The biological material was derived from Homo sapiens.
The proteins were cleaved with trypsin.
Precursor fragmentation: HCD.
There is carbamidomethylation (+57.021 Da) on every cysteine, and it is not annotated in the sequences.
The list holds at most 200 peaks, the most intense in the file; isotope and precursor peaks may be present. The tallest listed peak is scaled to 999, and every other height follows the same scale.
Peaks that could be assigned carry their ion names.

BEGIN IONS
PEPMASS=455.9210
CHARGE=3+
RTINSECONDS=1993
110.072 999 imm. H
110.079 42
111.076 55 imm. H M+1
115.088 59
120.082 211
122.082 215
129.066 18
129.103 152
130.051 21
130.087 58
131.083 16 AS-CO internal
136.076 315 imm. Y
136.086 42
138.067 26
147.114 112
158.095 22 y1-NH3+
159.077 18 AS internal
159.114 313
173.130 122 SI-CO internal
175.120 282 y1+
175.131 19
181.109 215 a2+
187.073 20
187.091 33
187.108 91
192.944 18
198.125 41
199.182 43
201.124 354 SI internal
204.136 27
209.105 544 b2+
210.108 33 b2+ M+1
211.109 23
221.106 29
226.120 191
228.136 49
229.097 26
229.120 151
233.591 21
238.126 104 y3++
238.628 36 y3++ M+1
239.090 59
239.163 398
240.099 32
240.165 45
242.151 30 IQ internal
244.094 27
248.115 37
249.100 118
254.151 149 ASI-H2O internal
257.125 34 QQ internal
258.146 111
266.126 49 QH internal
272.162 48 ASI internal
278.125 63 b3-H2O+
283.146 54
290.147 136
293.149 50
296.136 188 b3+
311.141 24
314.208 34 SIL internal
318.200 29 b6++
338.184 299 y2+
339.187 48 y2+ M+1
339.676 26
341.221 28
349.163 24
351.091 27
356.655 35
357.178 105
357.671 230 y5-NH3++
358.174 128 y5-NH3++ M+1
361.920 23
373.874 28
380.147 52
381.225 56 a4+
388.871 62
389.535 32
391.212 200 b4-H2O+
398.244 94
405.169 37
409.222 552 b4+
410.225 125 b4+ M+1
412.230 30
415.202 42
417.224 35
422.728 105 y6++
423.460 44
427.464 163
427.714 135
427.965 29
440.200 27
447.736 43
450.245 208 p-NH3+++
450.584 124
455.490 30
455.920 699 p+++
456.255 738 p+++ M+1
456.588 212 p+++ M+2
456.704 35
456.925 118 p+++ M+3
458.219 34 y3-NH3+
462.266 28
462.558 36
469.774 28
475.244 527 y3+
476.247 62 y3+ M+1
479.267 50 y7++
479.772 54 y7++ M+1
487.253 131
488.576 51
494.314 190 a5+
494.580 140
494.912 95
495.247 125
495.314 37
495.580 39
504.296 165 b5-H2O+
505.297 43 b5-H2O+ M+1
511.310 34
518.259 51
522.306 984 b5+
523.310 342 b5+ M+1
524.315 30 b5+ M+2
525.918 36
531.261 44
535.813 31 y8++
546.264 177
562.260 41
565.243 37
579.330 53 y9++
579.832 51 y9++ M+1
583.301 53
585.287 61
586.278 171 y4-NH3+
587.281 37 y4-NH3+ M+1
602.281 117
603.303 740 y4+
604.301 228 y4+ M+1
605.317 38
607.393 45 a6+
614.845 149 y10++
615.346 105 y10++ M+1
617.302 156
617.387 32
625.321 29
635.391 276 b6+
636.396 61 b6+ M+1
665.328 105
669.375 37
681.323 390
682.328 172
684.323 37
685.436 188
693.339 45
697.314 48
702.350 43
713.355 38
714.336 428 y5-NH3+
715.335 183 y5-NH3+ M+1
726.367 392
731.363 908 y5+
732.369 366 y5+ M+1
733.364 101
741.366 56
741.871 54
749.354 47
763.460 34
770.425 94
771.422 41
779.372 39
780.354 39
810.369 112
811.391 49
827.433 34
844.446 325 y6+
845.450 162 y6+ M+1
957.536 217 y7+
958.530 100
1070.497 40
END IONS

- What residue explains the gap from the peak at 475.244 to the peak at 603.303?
  Peak-to-peak difference 128.059; matches glutamine (Q), residue mass 128.059.

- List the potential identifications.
  HASILIQQHYR
Certainty: 0.99

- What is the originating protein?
  Abnormal spindle-like microcephaly-associated protein (ASPM, Q8IZT6), residues 2505 to 2515.

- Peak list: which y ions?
  y1, y2, y3, y4, y5, y6, y7, y8, y9 and y10.